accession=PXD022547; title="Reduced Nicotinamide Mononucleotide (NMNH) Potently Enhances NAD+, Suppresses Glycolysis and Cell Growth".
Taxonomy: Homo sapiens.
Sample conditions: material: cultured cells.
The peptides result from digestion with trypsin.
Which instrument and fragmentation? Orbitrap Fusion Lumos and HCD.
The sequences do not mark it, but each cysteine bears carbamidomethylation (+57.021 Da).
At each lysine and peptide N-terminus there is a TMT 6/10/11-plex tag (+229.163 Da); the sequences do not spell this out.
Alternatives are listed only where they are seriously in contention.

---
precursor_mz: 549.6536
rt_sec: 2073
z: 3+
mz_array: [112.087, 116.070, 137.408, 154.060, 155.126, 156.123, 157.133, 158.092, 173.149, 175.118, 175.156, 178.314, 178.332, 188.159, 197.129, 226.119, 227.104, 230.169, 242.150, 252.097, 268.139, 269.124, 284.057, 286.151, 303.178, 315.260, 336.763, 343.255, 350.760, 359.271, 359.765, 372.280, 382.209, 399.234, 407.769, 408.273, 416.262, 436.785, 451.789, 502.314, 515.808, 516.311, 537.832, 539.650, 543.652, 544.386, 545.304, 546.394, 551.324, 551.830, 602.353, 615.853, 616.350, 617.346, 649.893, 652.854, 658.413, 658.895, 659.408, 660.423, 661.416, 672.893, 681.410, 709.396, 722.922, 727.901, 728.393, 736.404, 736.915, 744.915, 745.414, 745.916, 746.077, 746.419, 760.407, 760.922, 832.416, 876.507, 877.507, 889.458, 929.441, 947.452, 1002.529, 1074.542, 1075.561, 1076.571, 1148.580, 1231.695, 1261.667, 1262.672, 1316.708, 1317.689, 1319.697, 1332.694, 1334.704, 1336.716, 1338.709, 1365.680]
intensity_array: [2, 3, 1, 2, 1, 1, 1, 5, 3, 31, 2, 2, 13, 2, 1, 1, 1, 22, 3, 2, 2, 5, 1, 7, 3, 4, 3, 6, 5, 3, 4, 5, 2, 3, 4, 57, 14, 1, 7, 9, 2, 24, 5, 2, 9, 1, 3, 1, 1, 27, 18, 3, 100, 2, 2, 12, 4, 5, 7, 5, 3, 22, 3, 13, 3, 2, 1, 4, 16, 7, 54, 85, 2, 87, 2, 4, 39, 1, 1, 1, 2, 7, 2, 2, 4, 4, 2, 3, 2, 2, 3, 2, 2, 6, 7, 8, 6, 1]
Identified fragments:
imm. R-NH3 112.087
y1-NH3 158.092
y1 175.118
tag ion 230.169
internal-LQ 242.150
y2-NH3 286.151
y2 303.178
a1 315.260
b1 343.255
b2(2+) 350.760
y3-NH3 399.234
b3(2+) 408.273
y3 416.262
b4(2+) 451.789
b5(2+) 516.311
prec-H2O(3+) 543.652
y4 545.304
b6(2+) 551.830
y9(2+) 652.854
b8(2+) 672.893
b9(2+) 736.915
y7 832.416
y8-H2O 929.441
y8 947.452
b7 1231.695
Top candidate: LKDSEAELQR, probability 0.99
Calculated mass: 1645.9405 Da
Precursor error: -0.9 ppm
Bonds covered: 9 of 9
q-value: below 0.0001
Protein's organism: Homo sapiens
Measured neutral mass: 1645.939 Da
Residues the ladder does not order: none